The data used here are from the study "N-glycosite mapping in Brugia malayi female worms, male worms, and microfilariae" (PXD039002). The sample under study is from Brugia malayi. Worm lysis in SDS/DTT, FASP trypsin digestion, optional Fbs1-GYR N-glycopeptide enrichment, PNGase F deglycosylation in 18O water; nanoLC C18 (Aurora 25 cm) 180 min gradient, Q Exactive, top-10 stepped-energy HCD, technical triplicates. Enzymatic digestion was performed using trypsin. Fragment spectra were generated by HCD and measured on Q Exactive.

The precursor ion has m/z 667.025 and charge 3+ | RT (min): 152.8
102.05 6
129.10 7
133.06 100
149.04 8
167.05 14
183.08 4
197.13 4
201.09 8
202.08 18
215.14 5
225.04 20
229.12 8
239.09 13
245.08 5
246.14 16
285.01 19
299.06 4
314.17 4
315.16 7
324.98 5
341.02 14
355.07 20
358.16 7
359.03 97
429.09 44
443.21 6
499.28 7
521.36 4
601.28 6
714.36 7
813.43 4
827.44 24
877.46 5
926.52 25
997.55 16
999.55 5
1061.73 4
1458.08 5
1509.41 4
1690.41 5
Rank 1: DKIDELLVALSNIEAEIN (0.90)
PTMs: none | Calculated mass: 1998.0521 Da | Explained intensity: 42% | Backbone bonds with an ion: 7 of 17 | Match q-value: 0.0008 | Cleavage: one end was not made by the enzyme
Fragment annotation: 133.06 = y1 | 926.52 = b8 | 827.44 = b7 | 997.55 = b9 | 246.14 = y2 | 229.12 = y2-NH3 | 358.16 = y3-NH3 | 315.16 = LSN internal | 499.28 = b9++ | 714.36 = b6 | 102.05 = imm E | 443.21 = IEAE internal | 601.28 = b5 | 877.46 = b16++ | 314.17 = IEA internal